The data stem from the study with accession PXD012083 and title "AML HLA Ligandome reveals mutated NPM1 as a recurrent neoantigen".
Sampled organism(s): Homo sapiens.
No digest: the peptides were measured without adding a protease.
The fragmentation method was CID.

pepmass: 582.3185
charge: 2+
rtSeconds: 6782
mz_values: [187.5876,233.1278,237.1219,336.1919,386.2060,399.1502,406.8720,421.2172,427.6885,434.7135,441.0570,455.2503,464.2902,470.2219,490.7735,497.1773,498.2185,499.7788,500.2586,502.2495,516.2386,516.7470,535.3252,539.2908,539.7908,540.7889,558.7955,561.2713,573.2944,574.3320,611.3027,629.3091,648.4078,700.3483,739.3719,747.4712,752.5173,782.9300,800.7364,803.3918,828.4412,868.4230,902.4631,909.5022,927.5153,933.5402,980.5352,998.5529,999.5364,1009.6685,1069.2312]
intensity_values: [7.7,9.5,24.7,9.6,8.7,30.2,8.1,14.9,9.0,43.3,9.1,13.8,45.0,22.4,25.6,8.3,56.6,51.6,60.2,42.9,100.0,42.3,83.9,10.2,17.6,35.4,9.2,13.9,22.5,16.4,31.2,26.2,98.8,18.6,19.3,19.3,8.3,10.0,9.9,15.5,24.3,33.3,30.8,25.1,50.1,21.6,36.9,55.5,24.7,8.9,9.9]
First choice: ETADVIAKVAF
How sure: almost certain, 99%
Protein's organism: Homo sapiens
Measured neutral mass: 1162.622 Da
Fragment assignments:
m/z 237.1219: y2
m/z 336.1919: y3
m/z 399.1502: b4-H2O
m/z 455.2503: b9-H2O++
m/z 464.2902: y4
m/z 490.7735: b10-H2O++
m/z 498.2185: b5-H2O
m/z 499.7788: b10++
m/z 516.2386: b5
m/z 535.3252: y5
m/z 611.3027: b6-H2O
m/z 629.3091: b6
m/z 648.4078: y6
m/z 700.3483: b7
m/z 747.4712: y7
m/z 828.4412: b8
m/z 909.5022: b9-H2O
m/z 927.5153: b9
m/z 933.5402: y9
m/z 980.5352: b10-H2O
m/z 998.5529: b10